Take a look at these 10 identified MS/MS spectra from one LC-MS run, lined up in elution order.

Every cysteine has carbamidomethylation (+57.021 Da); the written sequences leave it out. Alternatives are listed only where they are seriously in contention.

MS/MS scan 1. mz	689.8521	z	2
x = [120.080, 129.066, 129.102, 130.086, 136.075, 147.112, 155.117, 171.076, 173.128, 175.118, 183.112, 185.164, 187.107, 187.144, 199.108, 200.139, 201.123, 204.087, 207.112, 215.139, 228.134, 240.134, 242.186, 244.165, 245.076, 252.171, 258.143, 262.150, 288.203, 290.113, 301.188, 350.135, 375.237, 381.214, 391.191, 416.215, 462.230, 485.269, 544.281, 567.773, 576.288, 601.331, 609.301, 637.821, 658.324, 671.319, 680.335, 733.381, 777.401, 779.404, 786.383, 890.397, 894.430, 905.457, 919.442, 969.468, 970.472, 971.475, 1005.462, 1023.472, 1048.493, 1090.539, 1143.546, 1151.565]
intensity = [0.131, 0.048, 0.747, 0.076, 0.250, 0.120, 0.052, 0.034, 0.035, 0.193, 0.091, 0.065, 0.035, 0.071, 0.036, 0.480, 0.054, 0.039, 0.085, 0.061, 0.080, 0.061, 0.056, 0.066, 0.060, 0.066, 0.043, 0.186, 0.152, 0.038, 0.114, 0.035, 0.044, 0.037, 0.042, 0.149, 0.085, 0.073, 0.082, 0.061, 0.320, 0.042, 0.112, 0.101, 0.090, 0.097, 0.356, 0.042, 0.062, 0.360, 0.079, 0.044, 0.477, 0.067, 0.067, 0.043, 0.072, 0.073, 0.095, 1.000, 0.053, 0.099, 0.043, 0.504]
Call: NLKEDVAFAESR
How sure: 99%
Molecular formula: C59H95N17O21
Monoisotopic mass: 1377.6888 Da
Mass error: +0.6 ppm
Assignments:
120.08  Imm-F
175.12  y1
200.14  a2
228.13  b2
240.13  internal KE-H2O
242.19  internal LK
245.08  internal ED
258.14  internal KE
262.15  y2
391.19  y3
462.23  y4
485.27  b4
567.77  y10-NH3^2+
576.29  y10^2+
609.30  y5
680.34  y6
779.40  y7
894.43  y8
971.48  b9-NH3
1005.46  y9-H2O
1023.47  y9
1151.57  y10

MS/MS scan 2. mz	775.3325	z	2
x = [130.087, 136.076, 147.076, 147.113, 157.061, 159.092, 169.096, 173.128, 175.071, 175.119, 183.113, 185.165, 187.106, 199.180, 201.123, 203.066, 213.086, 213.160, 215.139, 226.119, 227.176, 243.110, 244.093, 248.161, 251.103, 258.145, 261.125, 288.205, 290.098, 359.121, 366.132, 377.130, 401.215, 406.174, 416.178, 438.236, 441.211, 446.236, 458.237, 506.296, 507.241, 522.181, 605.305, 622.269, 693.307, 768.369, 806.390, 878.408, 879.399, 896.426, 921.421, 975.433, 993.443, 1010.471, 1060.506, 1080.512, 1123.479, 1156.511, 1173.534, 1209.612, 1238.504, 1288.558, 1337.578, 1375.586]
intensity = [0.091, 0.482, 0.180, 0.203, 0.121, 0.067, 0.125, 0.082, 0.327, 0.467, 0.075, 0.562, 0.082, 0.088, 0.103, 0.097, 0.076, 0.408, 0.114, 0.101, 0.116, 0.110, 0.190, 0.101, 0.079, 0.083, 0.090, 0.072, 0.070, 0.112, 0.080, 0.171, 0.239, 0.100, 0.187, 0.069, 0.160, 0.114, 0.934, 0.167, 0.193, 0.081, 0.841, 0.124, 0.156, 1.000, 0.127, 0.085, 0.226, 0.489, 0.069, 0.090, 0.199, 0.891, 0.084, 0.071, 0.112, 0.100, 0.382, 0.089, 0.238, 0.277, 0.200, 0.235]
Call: SSSDYNQYFGPER
How sure: 99%
Molecular formula: C67H92N18O25
Monoisotopic mass: 1548.6481 Da
Mass error: +1.5 ppm
Assignments:
136.08  Imm-Y
147.08  a2
157.06  b2-H2O
175.07  b2
175.12  y1
203.07  internal SD
243.11  internal NQ
244.09  b3-H2O
290.10  internal SSD
359.12  b4-H2O
366.13  internal SDY
377.13  b4
401.22  y3
406.17  internal YNQ
441.21  y4-NH3
458.24  y4
522.18  b5-H2O
605.31  y5
768.37  y6
878.41  y7-H2O
879.40  y7-NH3
896.43  y7
993.44  y8-NH3
1010.47  y8
1156.51  y9-NH3
1173.53  y9
1288.56  y10
1375.59  y11

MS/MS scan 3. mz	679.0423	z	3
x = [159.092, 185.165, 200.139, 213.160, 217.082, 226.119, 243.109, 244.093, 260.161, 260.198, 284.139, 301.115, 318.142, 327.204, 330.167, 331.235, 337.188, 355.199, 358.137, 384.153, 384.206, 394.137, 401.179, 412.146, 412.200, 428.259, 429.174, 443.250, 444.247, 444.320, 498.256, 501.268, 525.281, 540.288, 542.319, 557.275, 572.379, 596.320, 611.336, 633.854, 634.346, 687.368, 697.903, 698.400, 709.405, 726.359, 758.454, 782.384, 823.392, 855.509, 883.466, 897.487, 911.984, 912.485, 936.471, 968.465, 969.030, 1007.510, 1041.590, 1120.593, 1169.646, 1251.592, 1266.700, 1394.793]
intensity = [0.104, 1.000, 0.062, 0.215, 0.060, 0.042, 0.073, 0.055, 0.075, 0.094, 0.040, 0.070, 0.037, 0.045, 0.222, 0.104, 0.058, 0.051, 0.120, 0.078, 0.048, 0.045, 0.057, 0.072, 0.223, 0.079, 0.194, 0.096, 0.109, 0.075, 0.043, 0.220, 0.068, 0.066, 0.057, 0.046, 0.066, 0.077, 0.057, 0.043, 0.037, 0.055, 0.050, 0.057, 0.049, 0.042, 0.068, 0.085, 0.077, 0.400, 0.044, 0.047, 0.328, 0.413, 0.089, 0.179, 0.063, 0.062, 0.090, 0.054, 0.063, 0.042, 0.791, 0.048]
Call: VIGGQDAKPGAWPWQIALK
How sure: 99%
Molecular formula: C96H147N25O24
Monoisotopic mass: 2034.1051 Da
Mass error: -0.0 ppm
Assignments:
159.09  Imm-W
185.17  a2
200.14  internal AK
213.16  b2
226.12  internal PGA
243.11  internal GGQ
244.09  internal QD
260.20  y2
284.14  internal WP
301.12  internal GQD
327.20  b4
331.24  y3
358.14  internal GGQD
412.20  internal PWQ
428.26  y7^2+
444.32  y4
525.28  internal PWQI
572.38  y5
596.32  internal PWQIA
633.85  y11^2+
697.90  y12^2+
698.40  y12^2+ 13C
709.41  internal PWQIAL
758.45  y6
855.51  y7
911.98  y17^2+
912.49  y17^2+ 13C
1041.59  y8
1169.65  y10
1266.70  y11
1394.79  y12

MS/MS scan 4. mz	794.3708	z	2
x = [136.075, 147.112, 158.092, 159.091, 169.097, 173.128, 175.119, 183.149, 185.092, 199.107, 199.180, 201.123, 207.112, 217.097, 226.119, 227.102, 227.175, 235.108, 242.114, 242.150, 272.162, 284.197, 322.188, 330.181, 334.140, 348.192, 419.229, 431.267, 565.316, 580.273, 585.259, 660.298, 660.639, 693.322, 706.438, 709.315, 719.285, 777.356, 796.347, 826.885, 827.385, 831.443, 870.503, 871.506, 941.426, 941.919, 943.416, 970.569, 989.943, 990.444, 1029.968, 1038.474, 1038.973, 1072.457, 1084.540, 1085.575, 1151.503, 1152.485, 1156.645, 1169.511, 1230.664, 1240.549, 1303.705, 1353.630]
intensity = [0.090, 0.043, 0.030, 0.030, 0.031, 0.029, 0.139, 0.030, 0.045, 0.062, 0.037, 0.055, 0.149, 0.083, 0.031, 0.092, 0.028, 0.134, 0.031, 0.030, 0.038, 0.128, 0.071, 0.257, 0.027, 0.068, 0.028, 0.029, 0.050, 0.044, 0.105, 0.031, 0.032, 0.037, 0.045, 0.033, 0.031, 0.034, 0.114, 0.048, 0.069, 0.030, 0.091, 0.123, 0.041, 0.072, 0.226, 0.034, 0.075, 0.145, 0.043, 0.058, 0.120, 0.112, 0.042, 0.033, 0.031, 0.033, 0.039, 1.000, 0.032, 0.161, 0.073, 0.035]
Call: FSLAPEFSEEEFR
How sure: 99%
Molecular formula: C73H102N16O24
Monoisotopic mass: 1586.7253 Da
Mass error: +1.1 ppm
Assignments:
158.09  y1-NH3
169.10  internal AP
173.13  internal SL-CO
175.12  y1
199.11  internal PE-CO
201.12  internal SL
207.11  a2
217.10  b2-H2O
227.10  internal PE
235.11  b2
272.16  internal SLA
322.19  y2
330.18  b3-H2O
348.19  b3
419.23  b4
580.27  y4
585.26  y9^2+
709.32  y5
719.29  internal PEFSEE
796.35  y6
943.42  y7
1072.46  y8
1151.50  y9-H2O
1152.49  y9-NH3
1169.51  y9
1240.55  y10
1353.63  y11

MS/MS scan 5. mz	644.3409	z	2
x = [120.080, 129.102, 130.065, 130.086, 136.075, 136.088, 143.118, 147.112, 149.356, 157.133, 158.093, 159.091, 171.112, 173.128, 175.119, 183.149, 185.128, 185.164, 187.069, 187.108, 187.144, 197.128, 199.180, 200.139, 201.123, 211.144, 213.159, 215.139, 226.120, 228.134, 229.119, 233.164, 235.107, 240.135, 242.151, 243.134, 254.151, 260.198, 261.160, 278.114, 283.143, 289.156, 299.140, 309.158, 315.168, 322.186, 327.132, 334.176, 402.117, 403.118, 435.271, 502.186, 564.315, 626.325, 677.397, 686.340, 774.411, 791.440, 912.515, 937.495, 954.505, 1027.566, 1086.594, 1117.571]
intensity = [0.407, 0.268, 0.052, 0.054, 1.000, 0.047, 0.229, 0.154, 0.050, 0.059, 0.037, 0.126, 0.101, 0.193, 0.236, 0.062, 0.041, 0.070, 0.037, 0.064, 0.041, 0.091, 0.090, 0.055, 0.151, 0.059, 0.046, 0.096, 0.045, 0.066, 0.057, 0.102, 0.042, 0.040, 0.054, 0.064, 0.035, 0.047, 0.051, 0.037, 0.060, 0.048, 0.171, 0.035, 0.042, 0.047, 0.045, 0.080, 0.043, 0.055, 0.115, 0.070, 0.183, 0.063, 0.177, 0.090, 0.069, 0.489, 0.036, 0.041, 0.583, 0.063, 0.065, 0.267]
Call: GLYYNLELFR
How sure: 99%
Molecular formula: C62H90N14O16
Monoisotopic mass: 1286.6659 Da
Mass error: +1.0 ppm
Assignments:
120.08  Imm-F
136.08  Imm-Y
143.12  a2
158.09  y1-NH3
171.11  b2
175.12  y1
200.14  internal NL-CO
215.14  internal LE-CO
228.13  internal NL
233.16  internal LF-CO
243.13  internal LE
261.16  internal LF
278.11  internal YN
299.14  internal YY-CO
322.19  y2
327.13  internal YY
334.18  b3
435.27  y3
564.32  y4
677.40  y5
774.41  y6-NH3
791.44  y6
954.51  y7
1117.57  y8

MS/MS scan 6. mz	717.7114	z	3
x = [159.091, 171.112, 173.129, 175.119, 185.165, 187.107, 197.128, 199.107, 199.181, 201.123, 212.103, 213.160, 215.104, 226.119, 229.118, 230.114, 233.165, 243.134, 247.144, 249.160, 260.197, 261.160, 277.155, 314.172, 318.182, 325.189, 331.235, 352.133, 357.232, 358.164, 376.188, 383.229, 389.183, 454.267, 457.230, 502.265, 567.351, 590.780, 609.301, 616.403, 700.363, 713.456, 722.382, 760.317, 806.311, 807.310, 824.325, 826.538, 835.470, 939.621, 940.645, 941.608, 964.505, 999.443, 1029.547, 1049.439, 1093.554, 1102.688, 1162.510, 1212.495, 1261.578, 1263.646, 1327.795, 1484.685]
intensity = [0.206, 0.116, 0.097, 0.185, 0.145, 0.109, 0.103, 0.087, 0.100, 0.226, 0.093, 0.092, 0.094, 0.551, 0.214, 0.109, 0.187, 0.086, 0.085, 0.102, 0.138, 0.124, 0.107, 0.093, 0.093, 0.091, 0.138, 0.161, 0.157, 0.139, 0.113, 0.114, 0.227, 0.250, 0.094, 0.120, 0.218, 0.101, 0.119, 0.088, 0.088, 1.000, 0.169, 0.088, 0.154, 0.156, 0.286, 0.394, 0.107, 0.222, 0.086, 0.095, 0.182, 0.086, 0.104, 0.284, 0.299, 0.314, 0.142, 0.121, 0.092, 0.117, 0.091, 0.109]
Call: M[Oxidation]GFAGNTEPQYILPTAIAIK
How sure: 90%
Molecular formula: C98H155N23O29S
Monoisotopic mass: 2150.1082 Da
Mass error: +1.9 ppm
Assignments:
260.20  y2
331.24  y3
352.13  b3
357.23  y7^2+
383.23  internal LPTA
389.18  internal PQY
454.27  internal PTAIA
502.27  internal PQYI
567.35  internal PTAIAI
616.40  y6
713.46  y7
806.31  b8-H2O
807.31  b8-H2O 13C
824.33  b8
826.54  y8
939.62  y9
1049.44  b10
1102.69  y10
1212.50  b11
1261.58  b12-CH4SO
1327.80  y12

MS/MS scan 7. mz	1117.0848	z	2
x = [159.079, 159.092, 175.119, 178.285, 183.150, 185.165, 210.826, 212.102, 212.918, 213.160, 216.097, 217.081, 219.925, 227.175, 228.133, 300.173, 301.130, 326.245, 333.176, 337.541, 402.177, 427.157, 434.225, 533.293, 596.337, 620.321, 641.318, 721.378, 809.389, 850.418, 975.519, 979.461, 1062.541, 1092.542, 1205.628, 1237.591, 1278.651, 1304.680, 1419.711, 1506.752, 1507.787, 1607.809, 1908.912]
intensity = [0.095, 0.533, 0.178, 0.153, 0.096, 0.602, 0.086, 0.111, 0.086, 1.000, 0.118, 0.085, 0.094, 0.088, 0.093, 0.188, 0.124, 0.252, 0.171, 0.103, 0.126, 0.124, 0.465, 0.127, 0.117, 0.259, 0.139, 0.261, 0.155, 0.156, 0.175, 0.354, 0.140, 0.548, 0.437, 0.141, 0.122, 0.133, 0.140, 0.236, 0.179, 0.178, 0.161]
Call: VIIWNTSDVILDETSITGEK
How sure: 98%
Molecular formula: C99H161N23O35
Monoisotopic mass: 2232.1525 Da
Mass error: +1.1 ppm
Assignments:
159.09  Imm-W
185.17  a2
213.16  b2
216.10  internal NT
227.18  internal II
300.17  internal IW
301.13  internal WN
326.25  b3
333.18  y3
402.18  internal WNT
434.23  y4
979.46  y9
1092.54  y10
1205.63  y11
1419.71  y13
1506.75  y14
1607.81  y15

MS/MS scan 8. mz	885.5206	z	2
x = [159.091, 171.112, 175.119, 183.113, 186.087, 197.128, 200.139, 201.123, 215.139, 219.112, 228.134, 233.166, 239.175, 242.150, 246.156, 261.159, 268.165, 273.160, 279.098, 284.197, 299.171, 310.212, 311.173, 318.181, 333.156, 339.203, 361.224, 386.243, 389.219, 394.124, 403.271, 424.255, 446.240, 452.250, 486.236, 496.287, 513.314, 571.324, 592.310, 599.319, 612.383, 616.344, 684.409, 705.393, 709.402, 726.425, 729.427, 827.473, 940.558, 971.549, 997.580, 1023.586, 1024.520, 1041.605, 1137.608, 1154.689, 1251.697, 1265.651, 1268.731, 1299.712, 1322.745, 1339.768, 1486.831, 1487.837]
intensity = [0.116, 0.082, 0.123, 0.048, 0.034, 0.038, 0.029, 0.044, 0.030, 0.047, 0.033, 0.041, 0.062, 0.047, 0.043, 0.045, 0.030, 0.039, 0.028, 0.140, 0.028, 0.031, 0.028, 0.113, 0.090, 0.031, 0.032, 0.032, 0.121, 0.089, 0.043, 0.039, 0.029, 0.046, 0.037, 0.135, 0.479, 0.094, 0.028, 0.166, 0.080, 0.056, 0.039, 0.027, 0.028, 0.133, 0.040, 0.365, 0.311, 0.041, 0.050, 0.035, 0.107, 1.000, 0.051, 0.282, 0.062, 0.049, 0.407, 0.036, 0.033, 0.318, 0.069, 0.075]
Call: IGLFANITLTNVPGLAR
How sure: 99%
Molecular formula: C81H136N22O22
Monoisotopic mass: 1769.0200 Da
Mass error: +3.8 ppm
Assignments:
171.11  b2
175.12  y1
186.09  internal AN
197.13  internal VP
200.14  internal NI-CO
215.14  internal IT
219.11  internal FA
228.13  internal NI
233.17  internal LF-CO
242.15  internal GLA
246.16  y2
261.16  internal LF
268.17  internal PGL
284.20  b3
299.17  internal ANI
311.17  internal NVP
318.18  internal GLF
333.16  internal FAN
339.20  internal PGLA
389.22  internal GLFA
446.24  internal LFAN
496.29  y5-NH3
513.31  y5
599.32  b6-NH3
612.38  y6
616.34  b6
709.40  y7-NH3
726.43  y7
729.43  b7
827.47  y8
940.56  y9
1023.59  y10-H2O
1041.61  y10
1154.69  y11
1251.70  y12-NH3
1268.73  y12
1322.75  y13-NH3
1339.77  y13
1486.83  y14
1487.84  y14 13C

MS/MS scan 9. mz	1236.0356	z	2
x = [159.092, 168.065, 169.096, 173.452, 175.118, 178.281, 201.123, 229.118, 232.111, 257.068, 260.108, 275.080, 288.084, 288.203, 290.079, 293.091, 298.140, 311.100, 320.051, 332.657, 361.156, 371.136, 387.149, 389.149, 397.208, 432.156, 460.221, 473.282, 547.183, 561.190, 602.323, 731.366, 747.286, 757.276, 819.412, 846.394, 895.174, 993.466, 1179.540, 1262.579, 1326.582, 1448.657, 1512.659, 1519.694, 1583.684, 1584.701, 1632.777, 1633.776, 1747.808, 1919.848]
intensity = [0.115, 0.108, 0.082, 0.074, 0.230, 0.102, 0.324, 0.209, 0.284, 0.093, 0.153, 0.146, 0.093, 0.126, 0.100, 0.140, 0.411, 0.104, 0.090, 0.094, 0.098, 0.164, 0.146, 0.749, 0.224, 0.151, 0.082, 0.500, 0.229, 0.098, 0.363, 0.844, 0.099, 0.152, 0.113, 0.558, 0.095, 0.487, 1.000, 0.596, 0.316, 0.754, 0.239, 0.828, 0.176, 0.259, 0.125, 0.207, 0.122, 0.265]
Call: VECVGDDIAWM[Oxidation]WFDEEGQLR
How sure: 99%
Molecular formula: C108H155N27O36S2
Monoisotopic mass: 2470.0569 Da
Mass error: -0.1 ppm
Assignments:
159.09  Imm-W
175.12  y1
201.12  a2
229.12  b2
232.11  internal CV-CO
260.11  internal CV
288.08  internal GDD
288.20  y2
290.08  internal EC
361.16  a3
371.14  b3-H2O
387.15  internal VGDD
389.15  b3
432.16  internal CVGD
473.28  y4
602.32  y5
731.37  y6
757.28  b7-H2O
846.39  y7
993.47  y8
1179.54  y9
1262.58  y10-CH4SO
1326.58  y10
1448.66  y11-CH4SO
1512.66  y11
1519.69  y12-CH4SO
1583.68  y12
1584.70  y12 13C
1632.78  y13-CH4SO
1633.78  y13-CH4SO 13C
1747.81  y14-CH4SO
1919.85  y16-CH4SO

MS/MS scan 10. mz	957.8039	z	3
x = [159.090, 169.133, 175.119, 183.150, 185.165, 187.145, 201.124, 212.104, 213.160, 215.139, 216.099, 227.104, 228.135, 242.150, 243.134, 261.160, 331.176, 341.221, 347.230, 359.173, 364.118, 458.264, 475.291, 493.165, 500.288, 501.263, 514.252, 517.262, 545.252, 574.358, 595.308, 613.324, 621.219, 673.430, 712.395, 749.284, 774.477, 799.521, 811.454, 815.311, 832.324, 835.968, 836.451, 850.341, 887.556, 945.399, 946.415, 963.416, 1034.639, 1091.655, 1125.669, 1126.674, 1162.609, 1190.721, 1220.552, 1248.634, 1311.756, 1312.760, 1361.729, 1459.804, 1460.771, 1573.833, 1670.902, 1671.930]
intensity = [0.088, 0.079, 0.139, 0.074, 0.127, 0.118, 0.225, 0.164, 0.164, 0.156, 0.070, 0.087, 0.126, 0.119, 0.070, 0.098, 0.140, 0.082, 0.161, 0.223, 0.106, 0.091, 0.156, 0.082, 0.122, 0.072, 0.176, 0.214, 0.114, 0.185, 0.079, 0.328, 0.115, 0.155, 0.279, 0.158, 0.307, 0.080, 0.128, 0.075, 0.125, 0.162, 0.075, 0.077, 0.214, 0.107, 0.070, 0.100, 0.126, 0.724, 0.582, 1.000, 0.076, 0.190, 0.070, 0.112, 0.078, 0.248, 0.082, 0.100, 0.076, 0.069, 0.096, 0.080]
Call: TDM[Oxidation]EQQTIEGASTSDAVGFITVVQSLK
How sure: 99%
Molecular formula: C121H199N31O47S
Monoisotopic mass: 2870.3855 Da
Mass error: +1.5 ppm
Assignments:
216.10  internal GAS
228.14  internal AVG
347.23  y3
364.12  b3
458.26  y4-NH3
475.29  y4
493.17  b4
574.36  y5
621.22  b5
673.43  y6
749.28  b6
774.48  y7
832.32  b7-H2O
850.34  b7
887.56  y8
945.40  b8-H2O
963.42  b8
1034.64  y9
1091.66  y10
1190.72  y11

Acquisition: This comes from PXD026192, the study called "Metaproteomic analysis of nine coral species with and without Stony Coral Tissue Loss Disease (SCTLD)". Conditions of this sample: organism: Meandrina meandrites; material: coral nubbin (tissue with skeleton). Digestion: trypsin. Instrument for these spectra: Orbitrap Fusion Lumos.